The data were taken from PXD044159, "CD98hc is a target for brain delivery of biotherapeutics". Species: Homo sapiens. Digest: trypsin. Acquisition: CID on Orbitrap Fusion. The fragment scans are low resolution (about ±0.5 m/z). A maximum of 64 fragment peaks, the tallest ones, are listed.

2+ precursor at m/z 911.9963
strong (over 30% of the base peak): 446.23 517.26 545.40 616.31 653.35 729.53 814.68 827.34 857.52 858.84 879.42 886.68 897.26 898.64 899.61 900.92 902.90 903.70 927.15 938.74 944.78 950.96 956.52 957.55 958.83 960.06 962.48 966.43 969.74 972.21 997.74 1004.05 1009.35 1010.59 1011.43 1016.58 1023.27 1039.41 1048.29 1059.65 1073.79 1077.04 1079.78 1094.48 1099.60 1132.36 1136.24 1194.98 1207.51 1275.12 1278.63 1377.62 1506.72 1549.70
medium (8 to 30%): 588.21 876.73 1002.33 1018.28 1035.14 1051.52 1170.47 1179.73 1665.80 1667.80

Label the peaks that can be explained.
446.23  b_2
517.26  b_3
588.21  a_4
616.31  b_4
653.35  y_5
729.53  b_5
857.52  b_6
879.42  y_7
902.90  prec-H2O²⁺
966.43  y_8
1094.48  y_9
1170.47  b_9
1207.51  y_10
1377.62  y_12
1506.72  y_13

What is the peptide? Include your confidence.
[TMT6plex]-SEAVLQSPEFAIFR 0.99

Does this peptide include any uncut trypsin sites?
No.

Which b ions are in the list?
b2, b3, b4, b5, b6 and b9.

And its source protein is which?
Dystrophin (DMD, P11532), residues 738 to 751.

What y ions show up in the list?
y5, y7, y8, y9, y10, y12 and y13.